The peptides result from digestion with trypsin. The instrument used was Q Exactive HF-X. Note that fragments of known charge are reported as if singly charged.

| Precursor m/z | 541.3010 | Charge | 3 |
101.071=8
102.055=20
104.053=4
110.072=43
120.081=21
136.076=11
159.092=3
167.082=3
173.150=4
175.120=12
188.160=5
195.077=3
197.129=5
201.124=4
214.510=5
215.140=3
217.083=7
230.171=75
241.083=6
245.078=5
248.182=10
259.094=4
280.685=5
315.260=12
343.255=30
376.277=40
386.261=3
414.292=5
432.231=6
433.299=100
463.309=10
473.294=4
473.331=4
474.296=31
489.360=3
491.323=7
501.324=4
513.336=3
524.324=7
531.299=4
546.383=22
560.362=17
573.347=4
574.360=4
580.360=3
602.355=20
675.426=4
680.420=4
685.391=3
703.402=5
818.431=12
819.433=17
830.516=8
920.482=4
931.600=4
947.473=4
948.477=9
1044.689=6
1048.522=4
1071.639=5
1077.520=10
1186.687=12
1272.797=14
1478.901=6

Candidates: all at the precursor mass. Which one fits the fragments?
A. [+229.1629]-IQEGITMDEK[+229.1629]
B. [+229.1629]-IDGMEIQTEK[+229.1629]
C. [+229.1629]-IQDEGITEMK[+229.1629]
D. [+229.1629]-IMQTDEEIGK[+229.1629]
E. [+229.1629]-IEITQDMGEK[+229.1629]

D, which is [+229.1629]-IMQTDEEIGK[+229.1629].

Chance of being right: 99%
Annotation:
101.071  imm(Q)
102.055  imm(E)
104.053  imm(M)
230.171  intact tag
315.260  a1
343.255  b1
376.277  y1
433.299  y2
474.296  b2
546.383  y3
574.360  a3
602.355  b3
675.426  y4
685.391  b4-H2O
703.402  b4
818.431  b5
947.473  b6